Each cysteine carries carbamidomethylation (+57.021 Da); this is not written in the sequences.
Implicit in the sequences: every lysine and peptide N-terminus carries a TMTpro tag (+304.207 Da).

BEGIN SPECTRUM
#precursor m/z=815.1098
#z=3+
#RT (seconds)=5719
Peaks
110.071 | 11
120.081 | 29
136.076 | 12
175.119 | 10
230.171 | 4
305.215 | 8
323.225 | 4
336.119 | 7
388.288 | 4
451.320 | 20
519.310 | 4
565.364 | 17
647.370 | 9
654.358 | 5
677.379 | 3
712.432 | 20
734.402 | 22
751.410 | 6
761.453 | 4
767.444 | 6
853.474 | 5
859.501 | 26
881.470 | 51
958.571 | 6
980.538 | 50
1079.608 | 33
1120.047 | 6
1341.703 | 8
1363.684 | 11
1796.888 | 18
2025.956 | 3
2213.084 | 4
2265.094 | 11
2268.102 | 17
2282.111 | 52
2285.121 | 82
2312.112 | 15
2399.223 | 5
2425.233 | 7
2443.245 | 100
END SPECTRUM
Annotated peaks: 451.320 [y1+ +K] | 565.364 [y2+ +N] | 712.432 [y3+ +F] | 859.501 [y4+ +F] | 958.571 [y5+ +V] | 519.310 [b2+ +VD] | 677.379 [b4+ +GT] | 734.402 [b5+ +G] | 881.470 [b6+ +F] | 980.538 [b7+ +V] | 1079.608 [b8+ +V] | 853.474 [a6+] | 336.119 [internal YDG] | 120.081 [Imm-F] | 136.076 [Imm-Y] | 305.215 [intact tag]
Suggested sequence: VDGTGFVVYDGAVFFNK
Probability correct: 99%
Could also be: none found
Elemental formula: C103[13C]14H173N21[15N]4O31 | Calculated monoisotopic mass: 2442.3080 Da | Precursor mass error: -0.2 ppm

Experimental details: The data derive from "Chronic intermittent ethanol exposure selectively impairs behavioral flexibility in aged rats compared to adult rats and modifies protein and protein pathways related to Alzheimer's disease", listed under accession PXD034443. The sample derives from Rattus norvegicus. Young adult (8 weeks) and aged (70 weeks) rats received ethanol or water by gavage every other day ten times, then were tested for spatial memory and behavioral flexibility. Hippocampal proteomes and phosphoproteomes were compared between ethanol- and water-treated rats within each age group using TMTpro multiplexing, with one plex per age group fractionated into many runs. Sample details: material: hippocampus; time: aged (70 weeks old at start); tmt mix: ethanol gavage and water gavage rats; fraction: 10. enzyme=trypsin. Acquisition was done on Q Exactive HF.